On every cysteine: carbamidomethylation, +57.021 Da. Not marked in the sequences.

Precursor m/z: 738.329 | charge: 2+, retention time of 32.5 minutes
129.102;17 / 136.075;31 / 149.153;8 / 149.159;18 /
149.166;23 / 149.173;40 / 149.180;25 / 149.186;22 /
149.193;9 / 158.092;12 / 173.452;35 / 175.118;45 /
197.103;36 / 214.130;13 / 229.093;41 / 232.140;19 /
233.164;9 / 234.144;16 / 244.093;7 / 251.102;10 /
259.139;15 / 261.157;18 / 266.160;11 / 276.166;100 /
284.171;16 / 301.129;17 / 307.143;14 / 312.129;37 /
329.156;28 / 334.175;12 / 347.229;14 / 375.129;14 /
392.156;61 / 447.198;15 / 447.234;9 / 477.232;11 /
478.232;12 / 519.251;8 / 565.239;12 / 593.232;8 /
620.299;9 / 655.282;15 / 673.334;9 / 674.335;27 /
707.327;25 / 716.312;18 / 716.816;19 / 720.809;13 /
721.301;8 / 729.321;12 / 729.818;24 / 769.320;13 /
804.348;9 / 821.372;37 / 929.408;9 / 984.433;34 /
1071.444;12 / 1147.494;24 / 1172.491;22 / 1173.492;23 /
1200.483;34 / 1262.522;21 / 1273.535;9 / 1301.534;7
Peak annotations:
- y1, 175.118
- y2, 276.166
- y4, 519.251
- y5, 620.299
- y6, 707.327
- y7, 821.372
- y8, 984.433
- y9, 1147.494
- y10, 1262.522
- b2, 214.130
- b3, 329.156
- b5, 655.282
- b6, 769.320
- b9, 1071.444
- b10, 1200.483
- b11, 1301.534
- y1-NH3, 158.092
- y2-NH3, 259.139
- y7-NH3, 804.348
- b2-NH3, 197.103
- b3-NH3, 312.129
- a10, 1172.491
- a11, 1273.535
- prec-H2O 2+, 729.321
- prec-NH3 2+, 729.818
- int(NE), 244.093
- immonium Y, 136.075
- a10 13C, 1173.492
Best hit: GRDYYNSTNETR
Reliability: high, 99%
Close rivals: none found
Modified residues: none
Formula: C60H90N20O24
Calculated monoisotopic mass: 1474.6437 Da
Cleavages seen: 10 of 11
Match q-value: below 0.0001
From protein: Uncharacterized protein (HMPREF0397_1798, D5RF13)
Species: Fusobacterium nucleatum
Stretches of unproven order: G1-R2

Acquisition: Taxon: Fusobacterium nucleatum subsp. nucleatum ATCC 23726. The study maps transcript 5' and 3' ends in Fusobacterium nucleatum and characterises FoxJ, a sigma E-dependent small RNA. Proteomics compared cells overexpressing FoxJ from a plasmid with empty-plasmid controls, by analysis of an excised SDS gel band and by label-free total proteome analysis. For digestion, trypsin was used. Instrument = Orbitrap Fusion; fragmentation = HCD.